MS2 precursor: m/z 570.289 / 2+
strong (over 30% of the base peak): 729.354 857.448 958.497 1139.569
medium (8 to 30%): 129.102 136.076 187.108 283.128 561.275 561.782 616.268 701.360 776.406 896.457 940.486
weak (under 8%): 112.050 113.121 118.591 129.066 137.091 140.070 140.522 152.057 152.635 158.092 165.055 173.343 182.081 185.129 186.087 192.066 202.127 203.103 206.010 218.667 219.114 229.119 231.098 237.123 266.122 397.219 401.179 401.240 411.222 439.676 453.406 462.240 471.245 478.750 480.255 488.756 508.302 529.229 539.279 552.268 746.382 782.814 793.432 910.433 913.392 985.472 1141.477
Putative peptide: REDSQLKTY [firm]
Elemental formula: C48H78N14O18 | Theoretical neutral mass: 1138.5619 Da | Organism: Homo sapiens | Precursor neutral mass: 1138.563 Da | Residues whose order the peaks leave open: R1-D3, S4-Q5
Fragment matches:
precursor: 1139.57
b7: 857.45
b6: 729.35
b8: 958.50
a6: 701.36
Y immonium: 136.08
b5: 616.27
y2: 283.13
b8-H2O: 940.49
b3: 401.18
y1: 182.08
y3: 411.22

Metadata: The sample was prepared from Homo sapiens. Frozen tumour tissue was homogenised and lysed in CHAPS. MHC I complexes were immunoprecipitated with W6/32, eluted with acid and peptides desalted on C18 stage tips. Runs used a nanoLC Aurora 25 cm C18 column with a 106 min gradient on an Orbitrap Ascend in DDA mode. Peptides analyzed as is, no protease digest. These spectra were measured on Orbitrap Ascend.